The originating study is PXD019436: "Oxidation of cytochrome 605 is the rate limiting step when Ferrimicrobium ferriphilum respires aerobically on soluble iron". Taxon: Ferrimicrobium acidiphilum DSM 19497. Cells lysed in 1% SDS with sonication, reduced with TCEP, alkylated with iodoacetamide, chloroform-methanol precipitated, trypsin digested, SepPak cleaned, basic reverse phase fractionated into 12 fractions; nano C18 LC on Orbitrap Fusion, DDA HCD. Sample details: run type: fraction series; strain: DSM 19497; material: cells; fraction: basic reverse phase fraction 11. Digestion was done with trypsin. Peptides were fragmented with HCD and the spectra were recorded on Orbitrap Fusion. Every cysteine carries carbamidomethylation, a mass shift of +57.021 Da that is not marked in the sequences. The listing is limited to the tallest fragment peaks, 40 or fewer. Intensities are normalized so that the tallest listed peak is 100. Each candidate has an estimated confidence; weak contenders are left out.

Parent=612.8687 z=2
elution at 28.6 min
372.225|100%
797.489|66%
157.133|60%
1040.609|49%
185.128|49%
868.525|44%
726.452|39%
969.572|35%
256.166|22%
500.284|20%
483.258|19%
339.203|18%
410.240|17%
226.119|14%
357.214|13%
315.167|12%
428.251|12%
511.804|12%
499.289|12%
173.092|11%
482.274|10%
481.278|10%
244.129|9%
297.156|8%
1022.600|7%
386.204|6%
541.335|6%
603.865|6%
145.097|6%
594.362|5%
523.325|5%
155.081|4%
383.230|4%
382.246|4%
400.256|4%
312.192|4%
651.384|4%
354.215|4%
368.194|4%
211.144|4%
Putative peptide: AIATAALLQPGAK
Confidence: confident, 99%
Mods: none
Formula: C55H97N15O16
Error: -0.8 ppm
Bond coverage: 7 of 12
Protein: Regulator of SigK (FEAC_06470, A0A0D8FW66)
Location: 142-154
Protein's organism: Ferrimicrobium acidiphilum
Order not shown by the fragments: A1-I2, P10-K13
Peak annotations:
m/z 372.225: y4
m/z 500.284: y5
m/z 726.452: y7
m/z 797.489: y8
m/z 868.525: y9
m/z 969.572: y10
m/z 1040.609: y11
m/z 185.128: b2
m/z 256.166: b3
m/z 357.214: b4
m/z 428.251: b5
m/z 499.289: b6
m/z 354.215: y4-H2O
m/z 483.258: y5-NH3
m/z 1022.600: y11-H2O
m/z 511.804: y11-H2O++
m/z 339.203: b4-H2O
m/z 410.240: b5-H2O
m/z 481.278: b6-H2O
m/z 594.362: b7-H2O
m/z 157.133: a2
m/z 400.256: a5
m/z 603.865: parent-H2O++
m/z 145.097: int. AT-CO
m/z 155.081: int. PG
m/z 173.092: int. AT
m/z 226.119: int. QP
m/z 244.129: int. ATA
m/z 315.167: int. ATAA